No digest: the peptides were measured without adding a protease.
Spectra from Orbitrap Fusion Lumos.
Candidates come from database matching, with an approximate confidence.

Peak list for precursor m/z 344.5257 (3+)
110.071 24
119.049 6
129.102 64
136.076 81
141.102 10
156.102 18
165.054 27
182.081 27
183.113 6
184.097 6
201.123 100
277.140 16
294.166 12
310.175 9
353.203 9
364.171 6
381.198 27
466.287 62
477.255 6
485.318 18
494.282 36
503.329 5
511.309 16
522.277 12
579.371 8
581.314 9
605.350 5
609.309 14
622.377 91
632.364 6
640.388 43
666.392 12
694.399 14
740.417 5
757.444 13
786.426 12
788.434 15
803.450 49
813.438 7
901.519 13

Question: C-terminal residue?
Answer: Y = tyrosine.

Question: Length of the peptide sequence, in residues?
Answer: The peptide has 8 residues.

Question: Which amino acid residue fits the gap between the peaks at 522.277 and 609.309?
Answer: The spacing of 87.032 matches serine (S), whose residue mass is 87.032.

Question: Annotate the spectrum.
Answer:
110.071 → imm(H)
136.076 → imm(Y)
182.081 → y1
201.123 → a2
310.175 → y2
381.198 → internal-HRS
485.318 → internal-RSIK
494.282 → a4
522.277 → b4
581.314 → a5
609.309 → b5
666.392 → y5
786.426 → y6-NH3
803.450 → y6

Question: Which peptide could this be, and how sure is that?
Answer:
- DIHRSIKY	near certain, 99%

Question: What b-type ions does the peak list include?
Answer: b4 and b5.

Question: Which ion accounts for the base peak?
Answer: The ion at m/z 201.123 is a2, corresponding to the first 2 residues (DI), charge 1+, minus CO.

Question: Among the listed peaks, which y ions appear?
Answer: y1, y2, y5 and y6.